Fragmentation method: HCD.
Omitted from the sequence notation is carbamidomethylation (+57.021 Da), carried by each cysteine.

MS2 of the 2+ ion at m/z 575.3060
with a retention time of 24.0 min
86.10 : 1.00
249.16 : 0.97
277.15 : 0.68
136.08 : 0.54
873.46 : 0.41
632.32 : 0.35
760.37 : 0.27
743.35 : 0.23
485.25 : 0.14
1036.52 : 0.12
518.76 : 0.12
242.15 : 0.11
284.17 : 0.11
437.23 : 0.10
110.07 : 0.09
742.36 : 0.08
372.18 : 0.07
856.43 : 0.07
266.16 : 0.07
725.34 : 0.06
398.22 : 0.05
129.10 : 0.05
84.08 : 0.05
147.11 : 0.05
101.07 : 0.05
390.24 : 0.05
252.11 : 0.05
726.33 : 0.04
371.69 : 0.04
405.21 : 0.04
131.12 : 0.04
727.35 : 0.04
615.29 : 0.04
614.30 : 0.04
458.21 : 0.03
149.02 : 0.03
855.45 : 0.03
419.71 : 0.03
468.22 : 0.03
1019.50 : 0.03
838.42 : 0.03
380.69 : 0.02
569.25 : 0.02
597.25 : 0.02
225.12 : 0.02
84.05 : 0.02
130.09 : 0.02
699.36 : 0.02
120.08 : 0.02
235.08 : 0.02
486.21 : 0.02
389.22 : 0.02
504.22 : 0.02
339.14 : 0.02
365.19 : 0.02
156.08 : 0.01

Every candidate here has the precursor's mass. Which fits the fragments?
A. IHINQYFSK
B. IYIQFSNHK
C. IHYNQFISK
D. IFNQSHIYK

Answer: B, IYIQFSNHK.

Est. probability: 99%
Peak annotations: {"84.05": "immonium Q-NH3", "84.08": "immonium K-NH3", "86.10": "immonium L/I", "101.07": "immonium Q", "110.07": "immonium H", "120.08": "immonium F", "129.10": "y1-H2O+", "130.09": "y1-NH3+", "136.08": "immonium Y", "147.11": "y1+", "242.15": "int IQ", "249.16": "a2+", "252.11": "int NH", "266.16": "y2-H2O+", "277.15": "b2+", "284.17": "y2+", "339.14": "int SNH", "371.69": "y6-H2O++", "372.18": "y6-NH3++", "380.69": "y6++", "389.22": "int IQF", "390.24": "b3+", "398.22": "y3+", "405.21": "int YIQ", "437.23": "y7++", "468.22": "y4-NH3+", "485.25": "y4+", "518.76": "y8++", "614.30": "y5-H2O+", "615.29": "y5-NH3+", "632.32": "y5+", "742.36": "y6-H2O+", "743.35": "y6-NH3+", "760.37": "y6+", "855.45": "y7-H2O+", "856.43": "y7-NH3+", "873.46": "y7+", "1019.50": "y8-NH3+", "1036.52": "y8+"}